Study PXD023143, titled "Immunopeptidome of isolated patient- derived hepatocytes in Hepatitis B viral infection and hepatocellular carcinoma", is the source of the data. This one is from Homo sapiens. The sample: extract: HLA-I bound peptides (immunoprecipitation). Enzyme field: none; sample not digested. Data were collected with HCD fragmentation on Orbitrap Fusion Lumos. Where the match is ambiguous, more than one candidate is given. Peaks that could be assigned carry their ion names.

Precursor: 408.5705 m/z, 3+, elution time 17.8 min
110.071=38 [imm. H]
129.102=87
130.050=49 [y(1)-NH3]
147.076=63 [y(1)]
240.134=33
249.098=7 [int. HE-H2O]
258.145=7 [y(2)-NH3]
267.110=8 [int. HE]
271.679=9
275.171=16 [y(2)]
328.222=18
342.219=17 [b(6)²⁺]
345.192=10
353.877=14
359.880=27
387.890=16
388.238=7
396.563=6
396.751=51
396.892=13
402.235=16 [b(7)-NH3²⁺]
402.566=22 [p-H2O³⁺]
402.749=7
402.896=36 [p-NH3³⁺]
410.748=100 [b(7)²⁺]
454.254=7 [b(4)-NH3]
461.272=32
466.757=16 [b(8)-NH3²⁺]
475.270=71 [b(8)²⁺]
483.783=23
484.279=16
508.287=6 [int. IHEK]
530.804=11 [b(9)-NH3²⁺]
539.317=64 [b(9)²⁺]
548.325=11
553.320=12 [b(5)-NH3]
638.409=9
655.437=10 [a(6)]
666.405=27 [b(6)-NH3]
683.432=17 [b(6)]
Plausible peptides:
#1 RRTGVIHEKQ [fairly high]
Calculated mass: 1222.6895 Da; Precursor mass error: +0.2 ppm; Protein match: Protein PRRC1 (PRRC1, Q96M27); Position in protein: 317-326; Measured neutral mass: 1222.690 Da